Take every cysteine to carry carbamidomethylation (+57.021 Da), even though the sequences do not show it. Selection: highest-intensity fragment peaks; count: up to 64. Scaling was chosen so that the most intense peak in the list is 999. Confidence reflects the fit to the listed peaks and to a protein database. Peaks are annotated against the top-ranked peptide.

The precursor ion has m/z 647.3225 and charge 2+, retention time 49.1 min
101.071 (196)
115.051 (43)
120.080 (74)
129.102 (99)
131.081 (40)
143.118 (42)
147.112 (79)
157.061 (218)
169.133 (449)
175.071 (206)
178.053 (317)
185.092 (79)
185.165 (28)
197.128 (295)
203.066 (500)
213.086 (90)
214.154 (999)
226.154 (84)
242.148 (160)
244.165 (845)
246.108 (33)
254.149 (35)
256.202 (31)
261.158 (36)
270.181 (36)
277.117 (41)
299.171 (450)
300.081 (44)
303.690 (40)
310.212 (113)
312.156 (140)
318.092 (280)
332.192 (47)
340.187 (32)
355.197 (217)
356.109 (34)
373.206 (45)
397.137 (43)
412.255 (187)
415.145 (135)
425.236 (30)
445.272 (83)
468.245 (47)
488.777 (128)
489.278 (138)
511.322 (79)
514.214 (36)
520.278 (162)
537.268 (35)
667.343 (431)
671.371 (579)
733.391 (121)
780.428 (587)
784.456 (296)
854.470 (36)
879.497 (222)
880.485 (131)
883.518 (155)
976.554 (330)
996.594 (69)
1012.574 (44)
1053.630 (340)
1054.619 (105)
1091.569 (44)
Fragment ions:
244.165,y2
780.428,y6
203.066,b2
667.343,y5
976.554,y8
318.092,b3
879.497,y7
355.197,y3-H2O
175.071,a2
520.278,y4
312.156,internal-DPV
489.278,y8^2+ iso1
415.145,b4
488.777,y8^2+
733.391,internal-PVLFFE
310.212,internal-PVL
129.102,y1-H2O
226.154,y2-H2O
147.112,y1
120.080,imm F
373.206,y3
1091.569,y9
300.081,b3-H2O
397.137,b4-H2O
514.214,b5
537.268,internal-LFFE
425.236,internal-DPVL
Candidates: {"SDDPVLFFEPK": 0.99}
Mods: none | Theoretical neutral mass: 1292.6289 Da | Precursor error: +1.2 ppm | Cleavages seen: 9 of 10 | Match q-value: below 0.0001 | Precursor neutral mass: 1292.630 Da | Order not fixed by the main ion series: S1-D2

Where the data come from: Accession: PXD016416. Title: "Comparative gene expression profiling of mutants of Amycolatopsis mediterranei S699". Derived from Amycolatopsis mediterranei S699. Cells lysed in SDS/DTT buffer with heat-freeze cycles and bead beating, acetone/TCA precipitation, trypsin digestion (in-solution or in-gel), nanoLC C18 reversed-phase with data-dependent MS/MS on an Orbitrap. Sample conditions: material: cells. Protein digestion was performed with trypsin. Data acquired on Q Exactive.